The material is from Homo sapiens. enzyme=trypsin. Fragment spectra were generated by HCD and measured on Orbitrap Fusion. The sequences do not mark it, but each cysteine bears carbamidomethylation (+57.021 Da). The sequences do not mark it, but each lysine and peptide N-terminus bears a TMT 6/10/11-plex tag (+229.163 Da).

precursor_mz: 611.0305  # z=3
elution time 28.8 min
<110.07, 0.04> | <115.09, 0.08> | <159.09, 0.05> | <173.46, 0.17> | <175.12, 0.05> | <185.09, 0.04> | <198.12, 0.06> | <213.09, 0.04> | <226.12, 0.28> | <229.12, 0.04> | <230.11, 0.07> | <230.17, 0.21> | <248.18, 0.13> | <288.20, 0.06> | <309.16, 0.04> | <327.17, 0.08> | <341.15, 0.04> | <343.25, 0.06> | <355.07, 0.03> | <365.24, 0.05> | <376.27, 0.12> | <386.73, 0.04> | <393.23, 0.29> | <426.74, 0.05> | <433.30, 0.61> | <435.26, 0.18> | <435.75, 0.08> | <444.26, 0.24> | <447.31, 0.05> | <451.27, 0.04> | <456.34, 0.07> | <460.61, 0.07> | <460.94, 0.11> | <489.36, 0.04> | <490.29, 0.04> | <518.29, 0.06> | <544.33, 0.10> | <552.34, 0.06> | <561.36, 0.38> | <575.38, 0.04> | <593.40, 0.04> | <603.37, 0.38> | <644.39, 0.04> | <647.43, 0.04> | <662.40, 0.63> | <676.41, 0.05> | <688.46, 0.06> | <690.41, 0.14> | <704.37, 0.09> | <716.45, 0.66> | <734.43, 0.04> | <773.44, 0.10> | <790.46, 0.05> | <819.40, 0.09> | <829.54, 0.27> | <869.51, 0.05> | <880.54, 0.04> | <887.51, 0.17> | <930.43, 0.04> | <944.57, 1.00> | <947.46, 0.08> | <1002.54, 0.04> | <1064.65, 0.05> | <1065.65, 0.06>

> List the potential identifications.
1. YPLLIDPQTQGK [very high]

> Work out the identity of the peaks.
y1 376.27
y2 433.30
y3 561.36
y4 662.40
y5 790.46
y6 887.51
y6 2+ 444.26
y7 1002.54
b1 393.23
b2 490.29
b3 603.37
b4 716.45
b5 829.54
b6 944.57
y3-NH3 544.33
y4-H2O 644.39
y5-NH3 773.44
y5-H2O 2+ 386.73
y6-H2O 869.51
y6-H2O 2+ 435.26
y6-NH3 2+ 435.75
a1 365.24
a3 575.38
a4 688.46
internal DP-CO 185.09
internal PQ-CO 198.12
internal DP 213.09
internal PQ 226.12
internal ID 229.12
internal QT 230.11
internal PQT-H2O 309.16
internal PQT 327.17
internal DPQ 341.15
internal PLLID 552.34
cleaved tag 230.17

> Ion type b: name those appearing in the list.
b1, b2, b3, b4, b5 and b6.

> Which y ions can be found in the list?
y1, y2, y3, y4, y5, y6 and y7.